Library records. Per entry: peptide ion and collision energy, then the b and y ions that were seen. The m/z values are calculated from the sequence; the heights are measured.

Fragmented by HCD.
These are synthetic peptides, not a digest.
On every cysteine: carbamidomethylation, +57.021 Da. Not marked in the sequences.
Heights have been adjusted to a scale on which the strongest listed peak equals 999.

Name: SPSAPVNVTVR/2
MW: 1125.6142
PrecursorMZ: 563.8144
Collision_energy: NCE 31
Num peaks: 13
175.119 84 y1
185.092 190 b2
272.124 98 b3
343.161 163 b4
375.235 42 y3
392.737 220 y7++
428.256 77 y8++
520.298 145 y10++
588.346 78 y5
687.415 55 y6
784.468 999 y7
855.505 129 y8
942.537 229 y9

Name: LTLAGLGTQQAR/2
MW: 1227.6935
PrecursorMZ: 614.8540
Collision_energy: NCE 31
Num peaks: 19
175.119 62 y1
215.139 229 b2
246.156 30 y2
328.223 61 b3
374.215 39 y3
387.217 12 y7++
399.260 35 b4
415.728 13 y8++
451.246 27 y9++
456.282 46 b5
502.273 84 y4
507.788 33 y10++
603.321 120 y5
660.342 749 y6
773.426 201 y7
830.448 999 y8
901.485 715 y9
1014.569 345 y10
1115.617 40 y11

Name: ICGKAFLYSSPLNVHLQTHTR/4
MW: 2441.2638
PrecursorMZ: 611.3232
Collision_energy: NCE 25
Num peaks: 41
175.119 24 y1
274.122 119 b2
276.167 15 y2
339.176 19 b6++
369.200 8 y9+++
395.718 113 b7++
439.246 335 y11+++
446.741 26 y7++
459.238 16 b4
468.257 134 y12+++
477.249 112 b8++
496.275 25 y8++
497.267 36 y13+++
514.273 35 y4
520.765 81 b9++
530.276 22 b5
551.622 50 y14+++
553.297 68 y9++
563.292 10 b15+++
564.281 55 b10++
609.839 71 y10++
642.332 57 y5
658.365 999 y11++
677.344 94 b6
677.356 94 b18+++
701.881 442 y12++
704.716 14 y18+++
723.724 280 y19+++
745.397 797 y13++
755.416 57 y6
777.067 445 y20+++
790.428 231 b7
826.929 320 y14++
883.471 32 y15++
892.475 42 y7
953.491 47 b8
957.005 18 y16++
992.524 17 y17++
1040.523 23 b9
1105.586 20 y9
1127.555 27 b10

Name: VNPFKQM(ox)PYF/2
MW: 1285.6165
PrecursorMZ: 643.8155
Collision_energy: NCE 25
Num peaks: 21
166.086 26 y1
214.119 261 b2
311.171 7 b3
329.150 12 y2
426.202 101 y3
431.218 16 b7++
458.240 8 b4
479.744 12 b8++
488.733 3 y7++
537.260 999 y8++
561.276 23 b9++
573.238 13 y4
594.281 57 y9++
701.296 7 y5
714.393 6 b6
829.391 27 y6
861.429 42 b7
976.460 19 y7
1073.512 201 y8
1121.545 3 b9
1187.555 2 y9

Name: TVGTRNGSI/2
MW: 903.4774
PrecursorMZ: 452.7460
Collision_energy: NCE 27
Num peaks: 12
132.102 19 y1
201.123 164 b2
219.134 11 y2
258.145 19 b3
402.222 24 y8++
515.294 12 b5
546.299 21 y5
647.347 21 y6
686.358 50 b7
704.369 999 y7
773.390 34 b8
803.437 23 y8

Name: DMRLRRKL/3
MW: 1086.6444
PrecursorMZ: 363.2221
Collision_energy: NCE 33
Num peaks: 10
132.102 332 y1
202.092 85 b3++
247.075 96 b2
260.197 360 y2
286.703 306 y4++
336.684 111 b5++
343.245 497 y5++
403.176 153 b3
414.735 999 b6++
416.298 230 y3